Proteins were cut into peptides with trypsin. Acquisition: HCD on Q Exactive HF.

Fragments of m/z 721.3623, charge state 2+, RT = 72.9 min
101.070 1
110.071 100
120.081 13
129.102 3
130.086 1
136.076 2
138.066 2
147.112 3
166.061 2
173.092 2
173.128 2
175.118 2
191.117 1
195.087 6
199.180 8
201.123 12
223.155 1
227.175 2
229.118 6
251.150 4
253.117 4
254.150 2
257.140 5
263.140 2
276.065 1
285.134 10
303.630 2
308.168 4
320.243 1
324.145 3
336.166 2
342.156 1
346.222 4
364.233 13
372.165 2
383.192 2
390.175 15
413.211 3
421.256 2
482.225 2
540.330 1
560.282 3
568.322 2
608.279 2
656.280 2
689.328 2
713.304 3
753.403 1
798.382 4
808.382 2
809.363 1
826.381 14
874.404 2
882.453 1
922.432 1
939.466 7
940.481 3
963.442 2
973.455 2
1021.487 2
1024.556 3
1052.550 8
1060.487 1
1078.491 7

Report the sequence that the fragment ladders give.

With a charge of 2+, the precursor at m/z 721.3623 amounts to 1440.710 Da as a neutral molecule.

y series, reading in from the C-terminus, initial value water plus a proton (19.018):
y2 253.117: +234.099 = tentatively A + Y, or F + S, or H + P, order unknown
y3 390.175: +137.058 = H
y5 560.282: +170.107 = tentatively A + V, or G + L/I, order unknown
y6 689.328: +129.046 = E
y8 874.404: +185.076 = tentatively A + N, or G + Q, order unknown
y10 1078.491: +204.087 = tentatively F + G, order unknown
Mass difference, last y ion to MH+: 363.23 = an open gap

Stepping through the b ions from the N-terminus, beginning from a proton (1.007):
b2 227.175: +226.168 = perhaps L/I + L/I
b3 364.233: +137.058 = H
b4 421.256: +57.023 = G
b5 568.322: +147.066 = F
b7 753.403: +185.081 = tentatively A + N, or G + Q, order unknown
b8 882.453: +129.050 = E
b9 939.466: +57.013 = G
b10 1052.550: +113.084 = L/I
From the final b ion to the whole peptide (MH+ minus water): 371.16 = an open gap

These steps get as far as [226.168]HGF[185.081]EGLH[234.099], leaving the gaps open. L is written for L/I.

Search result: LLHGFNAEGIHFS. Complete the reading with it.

226.168 = LL (calculated 226.168)
185.081 = NA (calculated 185.080)
234.099 = FS (calculated 234.100)
Its calculated mass is 1440.715 Da, and the precursor gives 1440.710.

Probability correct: 99%
Annotated peaks:
253.12 → y2 +FS
390.18 → y3 +H
560.28 → y5 +GI
689.33 → y6 +E
874.40 → y8 +NA
1078.49 → y10 +GF
608.28 → y11(2+) +H
227.18 → b2 +LL
364.23 → b3 +H
421.26 → b4 +G
568.32 → b5 +F
753.40 → b7 +NA
882.45 → b8 +E
939.47 → b9 +G
1052.55 → b10 +I
372.17 → y3-H2O
1060.49 → y10-H2O
346.22 → b3-H2O
922.43 → b9-NH3
199.18 → a2
540.33 → a5
1024.56 → a10
195.09 → HG internal
223.16 → LH-CO internal
251.15 → LH internal
257.14 → HF-CO internal
285.13 → HF internal
342.16 → HGF internal
110.07 → Imm-H
120.08 → Imm-F